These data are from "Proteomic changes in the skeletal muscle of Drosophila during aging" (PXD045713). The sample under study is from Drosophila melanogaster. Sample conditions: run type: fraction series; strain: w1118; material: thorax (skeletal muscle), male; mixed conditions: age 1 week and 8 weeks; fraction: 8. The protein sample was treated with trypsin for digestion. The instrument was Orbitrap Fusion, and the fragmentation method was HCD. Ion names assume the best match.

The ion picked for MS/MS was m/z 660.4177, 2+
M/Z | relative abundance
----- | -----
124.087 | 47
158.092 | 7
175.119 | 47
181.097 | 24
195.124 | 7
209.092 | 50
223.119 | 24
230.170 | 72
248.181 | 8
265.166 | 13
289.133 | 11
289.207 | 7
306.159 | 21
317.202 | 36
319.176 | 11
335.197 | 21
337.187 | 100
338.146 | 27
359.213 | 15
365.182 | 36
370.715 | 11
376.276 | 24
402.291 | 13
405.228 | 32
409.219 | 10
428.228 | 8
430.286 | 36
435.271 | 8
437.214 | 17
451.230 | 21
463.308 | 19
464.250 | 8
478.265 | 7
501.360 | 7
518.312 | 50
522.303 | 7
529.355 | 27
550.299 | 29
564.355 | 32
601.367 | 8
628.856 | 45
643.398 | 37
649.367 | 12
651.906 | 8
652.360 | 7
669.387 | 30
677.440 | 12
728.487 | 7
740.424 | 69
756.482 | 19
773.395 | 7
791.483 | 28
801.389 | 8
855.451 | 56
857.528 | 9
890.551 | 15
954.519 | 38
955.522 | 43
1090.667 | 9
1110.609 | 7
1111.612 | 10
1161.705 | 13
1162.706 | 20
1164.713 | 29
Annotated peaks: y1 376.276 | y2 463.308 | y3 564.355 | y4 677.440 | y5 791.483 | y6 890.551 | b1 317.202 | b2 430.286 | b3 529.355 | b4 643.398 | b5 756.482 | b6 857.528 | a1 289.207 | a2 402.291 | a3 501.360 | a5 728.487 | prec-NH3++ 651.906 | tag ion 230.170
Best match: (tmt)-SLVNITSK(tmt) (almost certain)
Calculated mass: 1318.8226 Da; Error: -1.3 ppm; Intensity explained: 27%; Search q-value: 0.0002; Order not shown by the fragments: none